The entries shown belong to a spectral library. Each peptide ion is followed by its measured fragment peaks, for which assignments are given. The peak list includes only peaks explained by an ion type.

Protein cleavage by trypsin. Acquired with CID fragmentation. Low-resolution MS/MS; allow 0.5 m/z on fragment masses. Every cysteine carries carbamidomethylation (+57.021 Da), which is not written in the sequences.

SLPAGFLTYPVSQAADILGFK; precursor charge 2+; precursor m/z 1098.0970
408.24  4 "b5-H2O"
464.36  3 "y4"
573.37  1 "b6"
577.36  3 "y5"
668.40  6 "b7-H2O"
669.47  2 "b7-H2O iso1"
686.45  2 "b7"
692.48  2 "y6"
763.49  3 "y7"
769.51  4 "b8-H2O"
770.47  1 "b8-H2O iso1"
787.52  2 "b8"
834.55  3 "y8"
914.34  12 "y17^2"
932.49  15 "b9-H2O"
950.51  7 "b9"
951.46  3 "b9 iso1"
962.53  2 "y9"
1233.72  1 "b12"
1245.73  100 "y12"
1246.71  57 "y12 iso1"
1408.81  24 "y13"
1409.77  17 "y13 iso1"
1509.84  23 "y14"
1510.84  15 "y14 iso1"
1622.83  8 "y15"
1623.91  8 "y15 iso1"
Chance of being right: 99%

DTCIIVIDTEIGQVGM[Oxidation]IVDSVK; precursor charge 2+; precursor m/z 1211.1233
448.37  10 "y4"
547.38  11 "y5"
603.31  13 "b5"
660.47  13 "y6"
702.30  31 "b6"
807.46  11 "y7"
815.45  39 "b7"
816.45  10 "b7 iso1"
864.47  100 "y8"
865.53  28 "y8 iso1"
930.50  10 "b8"
963.50  44 "y9"
964.49  24 "y9 iso1"
1031.38  12 "b9"
1073.65  10 "y10-H2O"
1074.58  32 "y10-NH3"
1075.74  12 "y10-NH3 iso1"
1130.54  11 "y11-H2O"
1255.61  9 "b11-H2O"
1261.70  59 "y12"
1262.81  26 "y12 iso1"
1273.67  88 "b11"
1274.65  39 "b11 iso1"
1312.75  15 "b12-H2O"
1330.59  47 "b12"
1331.72  9 "b12 iso1"
1390.88  18 "y13"
1458.73  27 "b13"
1459.75  16 "b13 iso1"
1491.78  33 "y14"
1492.82  16 "y14 iso1"
1539.71  10 "b14-H2O"
1540.86  11 "b14-NH3"
1557.74  93 "b14"
1558.81  65 "b14 iso1"
1606.82  38 "y15"
1607.89  27 "y15 iso1"
1614.88  11 "b15"
1719.96  20 "y16"
1720.93  17 "y16 iso1"
1761.89  14 "b16"
1762.97  12 "b16 iso1"
1818.98  15 "y17"
1819.99  15 "y17 iso1"
Chance of being right: 99%

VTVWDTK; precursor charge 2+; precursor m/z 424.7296
173.16  10 "a2"
183.12  3 "b2-H2O"
201.12  18 "b2"
230.22  2 "y2-H2O"
248.23  19 "y2"
282.25  10 "b3-H2O"
549.31  34 "y4"
550.31  4 "y4 iso1"
583.32  12 "b5-H2O"
584.39  3 "b5-H2O iso1"
601.38  11 "b5"
602.35  3 "b5 iso1"
648.38  100 "y5"
649.40  15 "y5 iso1"
749.45  15 "y6"
750.48  3 "y6 iso1"
Chance of being right: 99%

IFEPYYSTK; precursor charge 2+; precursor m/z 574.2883
233.18  23 "a2"
261.17  25 "b2"
335.31  4 "y3"
379.71  2 "y6^2"
390.26  15 "b3"
391.26  2 "b3 iso1"
498.17  5 "y4"
661.43  2 "y5"
758.42  100 "y6"
759.44  26 "y6 iso1"
869.46  5 "y7-H2O"
887.43  76 "y7"
888.42  23 "y7 iso1"
1034.46  9 "y8"
1035.46  4 "y8 iso1"
Chance of being right: 99%

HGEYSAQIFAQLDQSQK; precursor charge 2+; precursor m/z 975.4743
306.22  8 "b3-H2O"
362.35  7 "y3"
472.33  7 "y4-H2O"
473.32  15 "y4-NH3"
487.20  11 "b4"
490.26  29 "y4"
556.33  10 "b5-H2O"
574.25  8 "b5"
605.35  20 "y5"
606.45  8 "y5 iso1"
627.34  10 "b6-H2O"
645.33  15 "b6"
718.44  36 "y6"
719.38  11 "y6 iso1"
755.43  11 "b7-H2O"
773.38  30 "b7"
774.39  18 "b7 iso1"
829.51  17 "y7-NH3 or b15-H2O^2"
846.45  32 "y7"
847.49  13 "y7 iso1"
886.39  73 "b8"
887.40  33 "b8 iso1"
1016.60  8 "b9-NH3"
1033.55  47 "b9"
1034.51  17 "b9 iso1"
1064.58  100 "y9"
1065.55  44 "y9 iso1"
1104.51  44 "b10"
1105.71  21 "b10 iso1"
1177.73  44 "y10"
1178.67  23 "y10 iso1"
1232.64  34 "b11"
1233.65  23 "b11 iso1"
1288.76  8 "y11-NH3"
1305.85  25 "y11"
1306.74  13 "y11 iso1"
1345.66  19 "b12"
1346.74  13 "b12 iso1"
1376.82  23 "y12"
1377.69  16 "y12 iso1"
1460.67  43 "b13"
1461.70  20 "b13 iso1"
1463.85  31 "y13"
1464.86  19 "y13 iso1"
1588.80  11 "b14"
1589.90  9 "b14 iso1"
1626.81  19 "y14"
1627.85  11 "y14 iso1"
1755.92  14 "y15"
1756.98  9 "y15 iso1"
1803.94  7 "b16"
1813.10  7 "y16"
Chance of being right: 99%